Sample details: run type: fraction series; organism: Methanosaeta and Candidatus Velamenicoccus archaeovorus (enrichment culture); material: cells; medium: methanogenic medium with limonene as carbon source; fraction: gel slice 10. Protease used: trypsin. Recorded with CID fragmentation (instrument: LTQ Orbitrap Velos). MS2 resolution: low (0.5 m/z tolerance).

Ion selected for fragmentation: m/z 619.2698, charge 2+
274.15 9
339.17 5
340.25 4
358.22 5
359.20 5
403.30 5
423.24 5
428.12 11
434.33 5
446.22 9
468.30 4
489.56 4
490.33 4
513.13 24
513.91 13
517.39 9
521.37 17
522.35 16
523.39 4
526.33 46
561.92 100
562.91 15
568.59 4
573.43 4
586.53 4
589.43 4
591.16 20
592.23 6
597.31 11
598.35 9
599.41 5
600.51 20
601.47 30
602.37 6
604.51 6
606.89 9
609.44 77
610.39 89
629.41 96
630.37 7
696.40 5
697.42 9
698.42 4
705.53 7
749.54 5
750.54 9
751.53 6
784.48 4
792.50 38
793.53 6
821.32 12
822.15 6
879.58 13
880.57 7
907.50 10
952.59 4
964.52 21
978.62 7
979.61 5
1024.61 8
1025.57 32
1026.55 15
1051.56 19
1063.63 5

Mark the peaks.
b3 = 274.15, y3 = 403.30, b5 = 446.22, y9-H2O^2 = 517.39, y9^2 = 526.33, y10^2 or b6-H2O = 591.16, b6 = 609.44, parent-H2O^2 = 610.39, y5 = 629.41, y5 M+1 = 630.37, y6 = 792.50, y6 M+1 = 793.53, y7 = 907.50, y8 = 964.52, y9 = 1051.56, b10 = 1063.63

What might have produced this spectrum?
GESGDYPEEVR (secure)

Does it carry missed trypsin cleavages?
No missed sites.